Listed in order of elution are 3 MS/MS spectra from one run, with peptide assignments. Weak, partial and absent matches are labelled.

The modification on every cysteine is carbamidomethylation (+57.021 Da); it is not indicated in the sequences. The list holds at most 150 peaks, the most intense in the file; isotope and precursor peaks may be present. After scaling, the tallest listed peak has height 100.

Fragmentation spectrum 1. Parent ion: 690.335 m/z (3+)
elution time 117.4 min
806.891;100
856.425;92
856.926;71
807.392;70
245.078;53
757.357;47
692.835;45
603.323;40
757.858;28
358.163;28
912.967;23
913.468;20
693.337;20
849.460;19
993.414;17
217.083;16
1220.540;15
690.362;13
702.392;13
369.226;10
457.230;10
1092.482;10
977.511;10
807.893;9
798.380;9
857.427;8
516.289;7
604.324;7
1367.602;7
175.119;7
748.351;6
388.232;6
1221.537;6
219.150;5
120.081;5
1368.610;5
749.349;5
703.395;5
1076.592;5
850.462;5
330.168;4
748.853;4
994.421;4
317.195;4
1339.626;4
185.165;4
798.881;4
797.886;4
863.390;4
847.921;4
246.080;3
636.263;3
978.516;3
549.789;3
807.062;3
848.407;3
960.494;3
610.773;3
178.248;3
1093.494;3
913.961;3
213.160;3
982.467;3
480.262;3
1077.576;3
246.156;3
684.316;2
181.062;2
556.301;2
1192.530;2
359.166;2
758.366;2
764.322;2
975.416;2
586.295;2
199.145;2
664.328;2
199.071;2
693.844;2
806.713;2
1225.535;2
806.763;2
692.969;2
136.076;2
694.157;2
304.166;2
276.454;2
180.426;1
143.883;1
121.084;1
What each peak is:
120.081 → F immonium
121.084 → F immonium+i
175.119 → y1
185.165 → IV-CO internal
199.145 → VV internal
213.160 → IV internal
217.083 → a2
245.078 → b2
246.080 → b2+i
246.156 → y2
317.195 → y3
330.168 → a3
358.163 → b3
359.166 → b3+i
388.232 → y4
457.230 → b4
480.262 → y9-H2O²⁺
516.289 → y5
556.301 → b5
586.295 → y6-NH3
603.323 → y6
604.324 → y6+i
664.328 → y12²⁺
684.316 → y13-NH3²⁺
692.835 → y13²⁺
693.337 → y13²⁺+i
693.844 → y13²⁺+2i
702.392 → y7
703.395 → y7+i
748.351 → y14-H2O²⁺
748.853 → y14-H2O²⁺+i
749.349 → y14-H2O²⁺+2i
757.357 → y14²⁺
757.858 → y14²⁺+i
758.366 → y14²⁺+2i
797.886 → y15-H2O²⁺
798.380 → y15-NH3²⁺
798.881 → y15-NH3²⁺+i
806.891 → y15²⁺
807.392 → y15²⁺+i
807.893 → y15²⁺+2i
847.921 → y16-NH3²⁺
849.460 → y8
850.462 → y8+i
856.425 → y16²⁺
856.926 → y16²⁺+i
857.427 → y16²⁺+2i
912.967 → y17²⁺
913.468 → y17²⁺+i
960.494 → y9-NH3
975.416 → b9-H2O
977.511 → y9
978.516 → y9+i
993.414 → b9
994.421 → b9+i
1076.592 → y10
1092.482 → b10
1093.494 → b10+i
1220.540 → b11
1221.537 → b11+i
1339.626 → a12
1367.602 → b12
1368.610 → b12+i
Peptide: DEIVVEGNDVQFVSQAAAR with a sodium ion in place of a proton (+21.982 Da) (unlocalised), 0.90

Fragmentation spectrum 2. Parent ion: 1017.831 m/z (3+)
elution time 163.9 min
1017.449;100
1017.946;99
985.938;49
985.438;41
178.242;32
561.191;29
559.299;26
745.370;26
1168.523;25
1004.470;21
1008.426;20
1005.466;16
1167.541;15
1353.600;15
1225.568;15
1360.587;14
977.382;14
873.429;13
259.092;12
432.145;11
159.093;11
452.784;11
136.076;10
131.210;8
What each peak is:
136.076 → Y immonium
159.093 → W immonium
559.299 → y5
745.370 → y7
873.429 → y8
1004.470 → y9
1005.466 → y9+i
1167.541 → y10
1353.600 → y11
Peptide: TLDTLPGVNPDQYVALWYMQGEPVMGR with an M+1 precursor, 0.60

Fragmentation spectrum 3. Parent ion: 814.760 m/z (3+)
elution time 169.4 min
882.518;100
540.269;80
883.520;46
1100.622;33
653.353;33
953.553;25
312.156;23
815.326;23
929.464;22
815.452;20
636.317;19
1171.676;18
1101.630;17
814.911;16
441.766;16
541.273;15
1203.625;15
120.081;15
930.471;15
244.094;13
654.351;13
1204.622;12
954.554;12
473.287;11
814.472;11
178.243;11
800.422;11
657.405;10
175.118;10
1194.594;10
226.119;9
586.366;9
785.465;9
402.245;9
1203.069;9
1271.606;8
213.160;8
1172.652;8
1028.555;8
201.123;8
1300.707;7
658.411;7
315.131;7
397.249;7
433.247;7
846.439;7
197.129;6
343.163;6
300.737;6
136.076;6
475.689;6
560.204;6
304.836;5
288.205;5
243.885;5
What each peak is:
120.081 → F immonium
175.118 → y1
197.129 → b2
226.119 → PQ internal
244.094 → NE internal
312.156 → b3
315.131 → NEA internal
343.163 → EVN internal
402.245 → y3
433.247 → y8-NH3²⁺
441.766 → y8²⁺
473.287 → y4
540.269 → b5
541.273 → b5+i
586.366 → y5
653.353 → b6
654.351 → b6+i
657.405 → y6
658.411 → y6+i
785.465 → y7
800.422 → b7
882.518 → y8
883.520 → y8+i
929.464 → b8
930.471 → b8+i
953.553 → y9
954.554 → y9+i
1100.622 → y10
1101.630 → y10+i
1171.676 → y11
1271.606 → b11
1300.707 → y12
Peptide: [Delta:H(2)C(2)]-IGDIDIFEVNEAFAPQALAVQR, 0.90

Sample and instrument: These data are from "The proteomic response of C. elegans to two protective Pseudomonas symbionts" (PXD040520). The sample material stems from Caenorhabditis elegans. About 1,500 worms per replicate were lysed with SDS/guanidinium buffer, sonicated with glass beads, reduced, alkylated and digested by SP3. Label-free DDA HCD nanoLC-MS/MS used a 2 h gradient on a 50 cm C18 column with an Orbitrap Fusion Lumos. Proteins were proteolysed with trypsin. The peptide ions were fragmented by HCD; the mass spectrometer was Orbitrap Fusion Lumos.